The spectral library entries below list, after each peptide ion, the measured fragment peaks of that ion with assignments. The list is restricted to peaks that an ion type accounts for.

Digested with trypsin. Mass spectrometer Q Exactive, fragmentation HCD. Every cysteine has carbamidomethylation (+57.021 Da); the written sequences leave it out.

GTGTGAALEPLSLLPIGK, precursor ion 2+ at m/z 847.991
129.102 3 y1-H2O
131.082 4 a2
141.066 3 b2-H2O
147.112 2 y1
159.076 10 b2
183.149 7 int PL-CO
185.128 2 int AL
186.123 3 y2-H2O
198.087 7 b3-H2O
200.103 3 int GAA
204.134 22 y2
211.143 7 int PL
212.103 3 int TGA-H2O
216.097 4 b3
230.113 3 int TGA
243.134 2 int LE
268.165 4 int PIG
280.165 2 int PLS-H2O
287.135 4 int GTGA
298.177 4 int PLS
299.133 4 b4-H2O
301.149 2 int TGAA
317.146 4 b4
317.217 4 y3
356.155 5 b5-H2O
411.260 9 int PLSL
414.270 100 y4
417.207 2 a6
427.192 18 b6-H2O
445.203 3 b6
498.229 19 b7-H2O
516.239 2 b7
524.344 10 int PLSLL
527.354 17 y5
611.313 12 b8-H2O
621.394 2 int PLSLLP
629.325 2 b8
640.439 5 y6
727.469 8 y7
740.356 9 b9-H2O
758.369 2 b9
937.605 49 y9
1048.640 5 y10-H2O
1066.648 18 y10
1179.731 15 y11
1250.773 13 y12
1321.814 3 y13
1378.820 6 y14
How sure: 99%

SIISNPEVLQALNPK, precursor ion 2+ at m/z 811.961
129.102 24 y1-H2O
130.086 8 y1-NH3
147.113 24 y1
173.128 77 a2
201.123 100 b2
244.166 30 y2
296.197 10 b3-H2O
297.155 10 int ISN-H2O
314.206 26 b3
315.166 9 int ISN
326.172 16 int PEV
341.182 7 y3-NH3
358.208 27 y3
383.228 13 b4-H2O
401.241 9 b4
439.254 92 int PEVL
542.331 21 y5
554.820 18 y10(2+)
638.350 16 int PEVLQA
653.355 8 y6-NH3
670.385 19 y6
783.469 22 y7
882.536 16 y8
1011.577 9 y9
1108.637 86 y10
1222.675 9 y11
1309.710 19 y12
How sure: 99%